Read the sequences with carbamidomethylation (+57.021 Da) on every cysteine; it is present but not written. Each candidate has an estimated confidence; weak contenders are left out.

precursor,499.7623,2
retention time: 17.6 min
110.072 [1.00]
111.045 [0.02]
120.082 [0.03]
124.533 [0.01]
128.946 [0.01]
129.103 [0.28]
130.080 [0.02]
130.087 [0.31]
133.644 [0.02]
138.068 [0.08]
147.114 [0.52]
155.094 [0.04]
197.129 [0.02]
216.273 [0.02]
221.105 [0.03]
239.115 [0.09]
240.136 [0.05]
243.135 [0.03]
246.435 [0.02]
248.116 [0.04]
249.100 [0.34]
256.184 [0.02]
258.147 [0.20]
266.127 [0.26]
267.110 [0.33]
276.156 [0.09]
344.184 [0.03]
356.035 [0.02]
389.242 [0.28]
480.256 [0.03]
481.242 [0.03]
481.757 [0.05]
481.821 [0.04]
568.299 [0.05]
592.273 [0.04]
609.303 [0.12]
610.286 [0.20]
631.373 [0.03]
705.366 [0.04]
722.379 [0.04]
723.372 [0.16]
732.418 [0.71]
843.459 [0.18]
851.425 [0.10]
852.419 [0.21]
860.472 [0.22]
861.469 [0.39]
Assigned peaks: 147.11: y1 +K; 276.16: y2 +E; 389.24: y3 +L; 631.37: y5 +LE; 732.42: y6 +T; 861.47: y7 +Q[Deamidated]; 267.11: b2 +HQ[Deamidated]; 481.24: b4 +TL; 610.29: b5 +E; 723.37: b6 +L; 852.42: b7 +E; 129.10: y1-H2O; 130.09: y1-NH3; 258.15: y2-H2O; 843.46: y7-H2O; 249.10: b2-H2O; 592.27: b5-H2O; 705.37: b6-H2O; 239.12: a2; 243.14: internal-LE; 344.18: internal-Q[Deamidated]TL; 110.07: immonium H
Shortlist:
1. HQ[Deamidated]TLELEK (confidence 0.85)
2. HQTLELEK isolated at M+1 (confidence 0.10)
Deamidation and a 13C precursor both add about 1 Da.
Formula: C43H71N11O16 | Monoisotopic mass: 997.5080 Da | Backbone bonds with an ion: 7 of 7 | Neutral mass: 997.510 Da | Residues whose order the peaks leave open: none

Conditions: Source organism: Homo sapiens. Digested with trypsin. Fragmentation = HCD.